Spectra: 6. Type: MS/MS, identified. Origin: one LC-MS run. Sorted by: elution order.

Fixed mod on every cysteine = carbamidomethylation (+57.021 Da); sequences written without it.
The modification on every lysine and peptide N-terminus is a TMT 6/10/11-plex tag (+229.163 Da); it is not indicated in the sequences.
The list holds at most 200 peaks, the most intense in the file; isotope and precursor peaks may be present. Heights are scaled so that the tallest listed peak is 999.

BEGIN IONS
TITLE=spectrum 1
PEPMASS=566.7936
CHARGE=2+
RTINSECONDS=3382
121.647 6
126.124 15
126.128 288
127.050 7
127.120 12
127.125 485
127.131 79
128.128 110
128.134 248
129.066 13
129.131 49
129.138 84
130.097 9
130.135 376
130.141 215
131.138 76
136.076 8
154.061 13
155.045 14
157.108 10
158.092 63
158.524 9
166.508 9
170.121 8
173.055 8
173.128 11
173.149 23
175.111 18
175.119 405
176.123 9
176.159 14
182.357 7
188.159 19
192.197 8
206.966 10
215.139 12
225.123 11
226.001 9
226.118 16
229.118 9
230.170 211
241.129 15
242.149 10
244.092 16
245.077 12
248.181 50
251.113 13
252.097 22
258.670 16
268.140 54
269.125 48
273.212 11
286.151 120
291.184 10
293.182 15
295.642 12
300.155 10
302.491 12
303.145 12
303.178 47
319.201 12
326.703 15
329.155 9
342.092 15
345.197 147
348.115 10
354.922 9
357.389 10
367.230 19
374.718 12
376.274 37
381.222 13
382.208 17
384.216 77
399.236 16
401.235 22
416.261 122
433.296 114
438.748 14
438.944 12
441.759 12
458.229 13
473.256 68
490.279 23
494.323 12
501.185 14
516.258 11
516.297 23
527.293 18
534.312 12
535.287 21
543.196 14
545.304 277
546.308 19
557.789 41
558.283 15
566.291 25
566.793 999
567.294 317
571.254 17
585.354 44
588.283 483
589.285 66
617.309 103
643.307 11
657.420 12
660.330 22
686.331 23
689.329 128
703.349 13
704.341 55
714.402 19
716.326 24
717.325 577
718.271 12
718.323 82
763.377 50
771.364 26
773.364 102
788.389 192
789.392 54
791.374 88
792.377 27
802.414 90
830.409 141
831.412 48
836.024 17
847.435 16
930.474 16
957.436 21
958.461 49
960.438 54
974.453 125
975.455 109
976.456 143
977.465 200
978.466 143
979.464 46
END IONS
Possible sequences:
1. DGADEIQR, probability 99%
Theoretical neutral mass: 1131.5723 Da | Explained intensity: 73% | Neutral mass: 1131.573 Da
Assigned peaks:
* 126.124 = reporter
* 126.128 = reporter
* 127.120 = reporter
* 127.125 = reporter
* 127.131 = reporter
* 128.128 = reporter
* 128.134 = reporter
* 129.066 = int(GA)
* 129.131 = reporter
* 129.138 = reporter
* 130.135 = reporter
* 130.141 = reporter
* 131.138 = reporter
* 157.108 = y(1)-H2O
* 158.092 = y(1)-NH3
* 175.119 = y(1)
* 176.123 = y(1) 13C
* 230.170 = cleaved tag
* 242.149 = int(IQ)
* 244.092 = int(GAD)
* 245.077 = int(DE)
* 286.151 = y(2)-NH3
* 303.178 = y(2)
* 345.197 = b(1)
* 399.236 = y(3)-NH3
* 416.261 = y(3)
* 473.256 = b(3)
* 527.293 = y(4)-H2O
* 545.304 = y(4)
* 546.308 = y(4) 13C
* 557.789 = precursor-H2O²⁺
* 558.283 = precursor-NH3²⁺
* 566.793 = precursor²⁺
* 567.294 = precursor²⁺ 13C
* 588.283 = b(4)
* 589.285 = b(4) 13C
* 643.307 = y(5)-NH3
* 660.330 = y(5)
* 689.329 = a(5)
* 717.325 = b(5)
* 718.323 = b(5) 13C
* 771.364 = y(7)-NH3
* 788.389 = y(7)
* 789.392 = y(7) 13C
* 802.414 = a(6)
* 830.409 = b(6)
* 831.412 = b(6) 13C
* 930.474 = a(7)
* 958.461 = b(7)

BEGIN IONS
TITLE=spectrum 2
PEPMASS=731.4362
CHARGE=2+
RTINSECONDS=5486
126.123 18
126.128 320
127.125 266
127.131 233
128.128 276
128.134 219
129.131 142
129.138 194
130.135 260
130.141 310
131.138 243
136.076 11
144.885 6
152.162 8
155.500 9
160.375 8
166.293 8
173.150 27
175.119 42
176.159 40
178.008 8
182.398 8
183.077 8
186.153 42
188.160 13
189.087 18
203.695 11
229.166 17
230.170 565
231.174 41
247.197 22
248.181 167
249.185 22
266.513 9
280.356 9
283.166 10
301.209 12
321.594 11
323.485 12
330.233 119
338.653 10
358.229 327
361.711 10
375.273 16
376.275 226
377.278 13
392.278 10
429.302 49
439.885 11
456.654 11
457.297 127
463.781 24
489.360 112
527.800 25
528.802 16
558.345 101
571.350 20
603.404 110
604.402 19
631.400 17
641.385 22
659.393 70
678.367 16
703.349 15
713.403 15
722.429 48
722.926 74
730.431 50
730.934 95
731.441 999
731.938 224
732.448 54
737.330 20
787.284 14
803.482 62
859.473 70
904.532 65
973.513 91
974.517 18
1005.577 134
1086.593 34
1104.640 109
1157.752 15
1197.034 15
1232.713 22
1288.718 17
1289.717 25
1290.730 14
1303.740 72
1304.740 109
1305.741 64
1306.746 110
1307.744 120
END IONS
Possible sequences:
1. QVTTAENLK, probability 99%
Theoretical neutral mass: 1460.8604 Da | Explained intensity: 80% | Neutral mass: 1460.858 Da
Assigned peaks:
* 126.123 = reporter
* 126.128 = reporter
* 127.125 = reporter
* 127.131 = reporter
* 128.128 = reporter
* 128.134 = reporter
* 129.131 = reporter
* 129.138 = reporter
* 130.135 = reporter
* 130.141 = reporter
* 131.138 = reporter
* 230.170 = cleaved tag
* 231.174 = cleaved tag 13C
* 330.233 = a(1)
* 358.229 = b(1)
* 376.275 = y(1)
* 377.278 = y(1) 13C
* 429.302 = a(2)
* 457.297 = b(2)
* 489.360 = y(2)
* 558.345 = b(3)
* 603.404 = y(3)
* 604.402 = y(3) 13C
* 631.400 = a(4)
* 641.385 = b(4)-H2O
* 659.393 = b(4)
* 713.403 = b(5)-NH3
* 722.429 = precursor-H2O²⁺
* 722.926 = precursor-NH3²⁺
* 731.441 = precursor²⁺
* 731.938 = precursor²⁺ 13C
* 803.482 = y(5)
* 859.473 = b(6)
* 904.532 = y(6)
* 973.513 = b(7)
* 974.517 = b(7) 13C
* 1005.577 = y(7)
* 1086.593 = b(8)
* 1104.640 = y(8)

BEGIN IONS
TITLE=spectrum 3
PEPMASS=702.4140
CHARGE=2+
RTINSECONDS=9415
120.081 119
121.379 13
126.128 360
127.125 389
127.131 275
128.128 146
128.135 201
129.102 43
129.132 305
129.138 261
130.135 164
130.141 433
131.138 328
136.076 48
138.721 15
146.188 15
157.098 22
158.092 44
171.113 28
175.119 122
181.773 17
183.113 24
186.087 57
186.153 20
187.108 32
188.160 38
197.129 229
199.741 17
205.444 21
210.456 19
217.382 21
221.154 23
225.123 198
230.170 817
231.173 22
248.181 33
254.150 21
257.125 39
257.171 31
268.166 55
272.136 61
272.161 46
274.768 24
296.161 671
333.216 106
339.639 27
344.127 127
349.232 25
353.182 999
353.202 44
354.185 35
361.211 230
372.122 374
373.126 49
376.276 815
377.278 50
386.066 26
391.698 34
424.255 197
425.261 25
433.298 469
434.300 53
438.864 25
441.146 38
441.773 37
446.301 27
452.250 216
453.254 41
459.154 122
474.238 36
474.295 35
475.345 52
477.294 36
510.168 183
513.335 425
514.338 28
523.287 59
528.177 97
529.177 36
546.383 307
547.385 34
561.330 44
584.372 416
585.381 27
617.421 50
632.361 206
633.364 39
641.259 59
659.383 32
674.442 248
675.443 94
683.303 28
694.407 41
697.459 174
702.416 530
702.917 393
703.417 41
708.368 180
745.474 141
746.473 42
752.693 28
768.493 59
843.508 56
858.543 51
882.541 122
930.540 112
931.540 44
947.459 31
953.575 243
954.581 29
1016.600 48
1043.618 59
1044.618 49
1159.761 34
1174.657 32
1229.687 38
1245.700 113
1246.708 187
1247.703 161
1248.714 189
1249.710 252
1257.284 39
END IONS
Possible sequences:
1. MLSALLTGVNR, probability 90%
Theoretical neutral mass: 1402.8169 Da | Explained intensity: 37% | Neutral mass: 1402.813 Da
Assigned peaks:
* 126.128 = reporter
* 127.125 = reporter
* 127.131 = reporter
* 128.128 = reporter
* 128.135 = reporter
* 129.132 = reporter
* 129.138 = reporter
* 130.135 = reporter
* 130.141 = reporter
* 131.138 = reporter
* 158.092 = y(1)-NH3
* 175.119 = y(1)
* 230.170 = cleaved tag
* 231.173 = cleaved tag 13C
* 272.136 = y(2)-NH3
* 333.216 = a(1)
* 361.211 = b(1)
* 446.301 = a(2)
* 474.295 = b(2)
* 561.330 = b(3)
* 632.361 = b(4)
* 633.364 = b(4) 13C
* 659.383 = y(6)
* 702.416 = precursor²⁺
* 702.917 = precursor²⁺ 13C
* 703.417 = precursor²⁺ 13C2
* 843.508 = y(8)
* 858.543 = b(6)
* 930.540 = y(9)
* 931.540 = y(9) 13C
* 1016.600 = b(8)
* 1043.618 = y(10)
* 1044.618 = y(10) 13C

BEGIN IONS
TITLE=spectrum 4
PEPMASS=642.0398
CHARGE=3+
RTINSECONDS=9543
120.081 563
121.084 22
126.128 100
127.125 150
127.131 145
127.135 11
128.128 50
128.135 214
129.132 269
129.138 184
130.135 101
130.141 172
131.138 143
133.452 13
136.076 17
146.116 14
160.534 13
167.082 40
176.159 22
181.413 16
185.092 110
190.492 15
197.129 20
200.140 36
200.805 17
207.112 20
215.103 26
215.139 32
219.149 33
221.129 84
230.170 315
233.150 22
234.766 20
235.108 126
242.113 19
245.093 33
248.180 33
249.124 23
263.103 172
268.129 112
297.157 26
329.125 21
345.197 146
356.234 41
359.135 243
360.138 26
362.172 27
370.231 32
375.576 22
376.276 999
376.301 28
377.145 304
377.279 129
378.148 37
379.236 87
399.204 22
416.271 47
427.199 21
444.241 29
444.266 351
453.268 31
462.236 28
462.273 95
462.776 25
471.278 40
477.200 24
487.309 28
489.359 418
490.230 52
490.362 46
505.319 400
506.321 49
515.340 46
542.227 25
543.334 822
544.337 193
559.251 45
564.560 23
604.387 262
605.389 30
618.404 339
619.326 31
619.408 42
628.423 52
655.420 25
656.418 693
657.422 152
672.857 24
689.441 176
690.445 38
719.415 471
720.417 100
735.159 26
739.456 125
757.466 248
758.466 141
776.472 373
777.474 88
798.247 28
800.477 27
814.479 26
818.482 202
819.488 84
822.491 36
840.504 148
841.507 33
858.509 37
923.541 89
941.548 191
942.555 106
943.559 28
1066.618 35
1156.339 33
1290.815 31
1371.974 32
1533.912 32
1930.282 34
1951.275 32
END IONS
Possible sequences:
1. DVVLTTTFVDDIK, probability 99%
Theoretical neutral mass: 1923.0970 Da | Explained intensity: 68% | Neutral mass: 1923.098 Da
Assigned peaks:
* 120.081 = Imm-F
* 121.084 = Imm-F 13C
* 126.128 = reporter
* 127.125 = reporter
* 127.131 = reporter
* 127.135 = reporter
* 128.128 = reporter
* 128.135 = reporter
* 129.132 = reporter
* 129.138 = reporter
* 130.135 = reporter
* 130.141 = reporter
* 131.138 = reporter
* 197.129 = int(LT-H2O)
* 215.103 = int(VD)
* 215.139 = int(LT)
* 221.129 = int(TF-CO)
* 230.170 = cleaved tag
* 249.124 = int(TF)
* 345.197 = b(1)
* 362.172 = int(FVD)
* 376.276 = y(1)
* 377.279 = y(1) 13C
* 416.271 = a(2)
* 444.266 = b(2)
* 477.200 = int(FVDD)
* 489.359 = y(2)
* 490.362 = y(2) 13C
* 515.340 = a(3)
* 543.334 = b(3)
* 544.337 = b(3) 13C
* 604.387 = y(3)
* 605.389 = y(3) 13C
* 628.423 = a(4)
* 656.418 = b(4)
* 657.422 = b(4) 13C
* 719.415 = y(4)
* 720.417 = y(4) 13C
* 739.456 = b(5)-H2O
* 757.466 = b(5)
* 758.466 = b(5) 13C
* 800.477 = y(5)-H2O
* 818.482 = y(5)
* 819.488 = y(5) 13C
* 840.504 = b(6)-H2O
* 841.507 = b(6)-H2O 13C
* 858.509 = b(6)
* 941.548 = b(7)-H2O
* 942.555 = b(7)-H2O 13C
* 943.559 = b(7)-H2O 13C2

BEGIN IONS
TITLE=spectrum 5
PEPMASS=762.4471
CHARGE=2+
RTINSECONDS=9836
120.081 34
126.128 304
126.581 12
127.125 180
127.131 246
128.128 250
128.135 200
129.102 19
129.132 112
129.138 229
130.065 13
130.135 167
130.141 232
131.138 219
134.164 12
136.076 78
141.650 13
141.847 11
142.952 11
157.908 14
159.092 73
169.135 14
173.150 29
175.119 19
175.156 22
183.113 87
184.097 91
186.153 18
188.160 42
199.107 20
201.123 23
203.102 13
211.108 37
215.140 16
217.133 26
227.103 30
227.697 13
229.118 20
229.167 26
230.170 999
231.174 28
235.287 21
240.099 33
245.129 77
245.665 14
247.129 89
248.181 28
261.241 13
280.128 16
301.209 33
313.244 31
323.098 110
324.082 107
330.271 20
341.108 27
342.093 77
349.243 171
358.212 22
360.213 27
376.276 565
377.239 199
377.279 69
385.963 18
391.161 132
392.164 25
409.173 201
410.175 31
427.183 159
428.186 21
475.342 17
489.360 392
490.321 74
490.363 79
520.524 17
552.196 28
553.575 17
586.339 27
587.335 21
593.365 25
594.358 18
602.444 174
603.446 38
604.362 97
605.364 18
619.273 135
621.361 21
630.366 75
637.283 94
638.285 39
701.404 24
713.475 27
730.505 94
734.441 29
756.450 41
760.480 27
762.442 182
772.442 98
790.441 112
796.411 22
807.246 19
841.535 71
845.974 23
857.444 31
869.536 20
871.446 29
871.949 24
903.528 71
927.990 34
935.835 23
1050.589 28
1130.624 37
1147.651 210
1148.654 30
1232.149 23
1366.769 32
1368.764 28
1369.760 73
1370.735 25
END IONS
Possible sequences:
1. FPFLWNNK, probability 90%
Theoretical neutral mass: 1522.8702 Da | Explained intensity: 57% | Neutral mass: 1522.880 Da
Assigned peaks:
* 120.081 = Imm-F
* 126.128 = reporter
* 127.125 = reporter
* 127.131 = reporter
* 128.128 = reporter
* 128.135 = reporter
* 129.132 = reporter
* 129.138 = reporter
* 130.135 = reporter
* 130.141 = reporter
* 131.138 = reporter
* 159.092 = Imm-W
* 230.170 = cleaved tag
* 231.174 = cleaved tag 13C
* 349.243 = a(1)
* 358.212 = int(PFL)
* 376.276 = y(1)
* 377.239 = b(1)
* 377.279 = y(1) 13C
* 490.321 = y(2)
* 593.365 = a(3)
* 604.362 = y(3)
* 605.364 = y(3) 13C
* 621.361 = b(3)
* 734.441 = b(4)
* 762.442 = precursor²⁺
* 790.441 = y(4)
* 903.528 = y(5)
* 1050.589 = y(6)
* 1130.624 = y(7)-NH3
* 1147.651 = y(7)
* 1148.654 = y(7) 13C

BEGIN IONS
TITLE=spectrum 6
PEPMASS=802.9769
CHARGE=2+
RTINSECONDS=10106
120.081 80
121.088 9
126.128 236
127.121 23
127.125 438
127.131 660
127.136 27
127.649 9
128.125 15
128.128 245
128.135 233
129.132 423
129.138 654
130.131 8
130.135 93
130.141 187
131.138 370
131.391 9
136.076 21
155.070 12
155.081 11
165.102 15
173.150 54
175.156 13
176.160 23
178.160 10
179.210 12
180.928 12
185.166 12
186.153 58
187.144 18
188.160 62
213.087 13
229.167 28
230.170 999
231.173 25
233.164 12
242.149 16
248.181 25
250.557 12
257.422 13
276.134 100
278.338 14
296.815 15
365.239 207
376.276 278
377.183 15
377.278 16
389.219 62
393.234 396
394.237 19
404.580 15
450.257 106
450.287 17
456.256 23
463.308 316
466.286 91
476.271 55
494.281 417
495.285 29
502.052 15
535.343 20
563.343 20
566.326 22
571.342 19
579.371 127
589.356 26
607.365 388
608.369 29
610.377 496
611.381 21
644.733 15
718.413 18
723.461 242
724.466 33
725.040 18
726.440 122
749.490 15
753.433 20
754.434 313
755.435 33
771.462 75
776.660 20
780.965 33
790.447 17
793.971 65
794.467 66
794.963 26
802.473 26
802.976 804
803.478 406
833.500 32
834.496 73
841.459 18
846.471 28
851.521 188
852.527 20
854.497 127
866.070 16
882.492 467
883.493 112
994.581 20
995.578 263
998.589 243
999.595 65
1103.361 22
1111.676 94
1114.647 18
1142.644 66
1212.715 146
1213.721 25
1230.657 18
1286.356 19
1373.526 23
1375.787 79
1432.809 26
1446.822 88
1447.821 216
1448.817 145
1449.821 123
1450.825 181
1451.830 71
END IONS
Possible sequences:
1. YTLFQIFSK, probability 99%
Theoretical neutral mass: 1603.9380 Da | Explained intensity: 85% | Neutral mass: 1603.939 Da
Assigned peaks:
* 120.081 = Imm-F
* 126.128 = reporter
* 127.121 = reporter
* 127.125 = reporter
* 127.131 = reporter
* 127.136 = reporter
* 128.125 = reporter
* 128.128 = reporter
* 128.135 = reporter
* 129.132 = reporter
* 129.138 = reporter
* 130.131 = reporter
* 130.135 = reporter
* 130.141 = reporter
* 131.138 = reporter
* 136.076 = Imm-Y
* 230.170 = cleaved tag
* 231.173 = cleaved tag 13C
* 242.149 = int(QI)
* 276.134 = int(FQ)
* 365.239 = a(1)
* 376.276 = y(1)
* 377.278 = y(1) 13C
* 389.219 = int(LFQ)
* 393.234 = b(1)
* 394.237 = b(1) 13C
* 463.308 = y(2)
* 466.286 = a(2)
* 476.271 = b(2)-H2O
* 494.281 = b(2)
* 495.285 = b(2) 13C
* 579.371 = a(3)
* 589.356 = b(3)-H2O
* 607.365 = b(3)
* 608.369 = b(3) 13C
* 610.377 = y(3)
* 611.381 = y(3) 13C
* 723.461 = y(4)
* 724.466 = y(4) 13C
* 726.440 = a(4)
* 754.434 = b(4)
* 755.435 = b(4) 13C
* 793.971 = precursor-H2O²⁺
* 794.467 = precursor-H2O²⁺ 13C
* 794.963 = precursor-H2O²⁺ 13C2
* 802.976 = precursor²⁺
* 803.478 = precursor²⁺ 13C
* 834.496 = y(5)-NH3
* 851.521 = y(5)
* 852.527 = y(5) 13C
* 854.497 = a(5)
* 882.492 = b(5)
* 883.493 = b(5) 13C
* 995.578 = b(6)
* 998.589 = y(6)
* 999.595 = y(6) 13C
* 1111.676 = y(7)
* 1114.647 = a(7)
* 1142.644 = b(7)
* 1212.715 = y(8)
* 1213.721 = y(8) 13C

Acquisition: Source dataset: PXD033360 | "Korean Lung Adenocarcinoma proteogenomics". The sample was sourced from Homo sapiens. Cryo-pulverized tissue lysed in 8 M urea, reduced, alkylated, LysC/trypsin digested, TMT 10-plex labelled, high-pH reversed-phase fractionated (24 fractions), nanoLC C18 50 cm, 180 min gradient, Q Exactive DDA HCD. Recorded for this sample: material: lung tissue; clinical group: never-smoker lung adenocarcinoma without EGFR or ALK alteration; extract: tryptic peptides, high-pH reversed-phase fraction, global proteome; fraction: 12. Protein digestion was performed with trypsin. Fragmentation: HCD; instrument: Q Exactive.